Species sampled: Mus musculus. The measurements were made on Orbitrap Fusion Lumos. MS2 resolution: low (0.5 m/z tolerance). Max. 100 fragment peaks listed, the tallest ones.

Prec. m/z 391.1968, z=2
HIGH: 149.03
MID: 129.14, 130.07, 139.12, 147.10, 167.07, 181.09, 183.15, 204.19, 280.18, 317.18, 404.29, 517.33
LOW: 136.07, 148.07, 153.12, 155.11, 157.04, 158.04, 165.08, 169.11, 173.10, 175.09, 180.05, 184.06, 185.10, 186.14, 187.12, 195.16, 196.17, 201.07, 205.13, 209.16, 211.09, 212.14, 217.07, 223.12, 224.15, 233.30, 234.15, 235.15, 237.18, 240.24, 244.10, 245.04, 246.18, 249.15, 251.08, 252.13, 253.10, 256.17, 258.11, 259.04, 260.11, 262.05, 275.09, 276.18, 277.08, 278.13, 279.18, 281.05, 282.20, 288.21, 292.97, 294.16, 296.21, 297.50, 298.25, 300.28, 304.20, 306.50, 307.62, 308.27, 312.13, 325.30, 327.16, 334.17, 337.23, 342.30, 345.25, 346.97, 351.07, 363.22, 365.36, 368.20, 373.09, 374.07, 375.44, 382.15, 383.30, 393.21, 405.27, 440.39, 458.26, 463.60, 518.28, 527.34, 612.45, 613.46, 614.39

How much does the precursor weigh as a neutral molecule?
780.379 Da, which is the difference m/z − 1.00728 multiplied by 2.

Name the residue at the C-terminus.
It is lysine (K).

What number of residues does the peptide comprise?
Residues: 7.

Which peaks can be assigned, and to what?
y1 = 147.10; y2 = 204.19; y3 = 317.18; y4 = 404.29; y5 = 517.33; y6 = 614.39; y6++ = 307.62; y1-H2O = 129.14; y2-H2O = 186.14; b2-H3PO4 = 167.07; b3-H3PO4 = 280.18; y4 isotope = 405.27; y5 isotope = 518.28

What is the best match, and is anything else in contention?
  S(ph)PLSLGK, probability 99%

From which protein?
Voltage-dependent R-type calcium channel subunit alpha-1E (Cacna1e, Q61290), residues 873 to 879.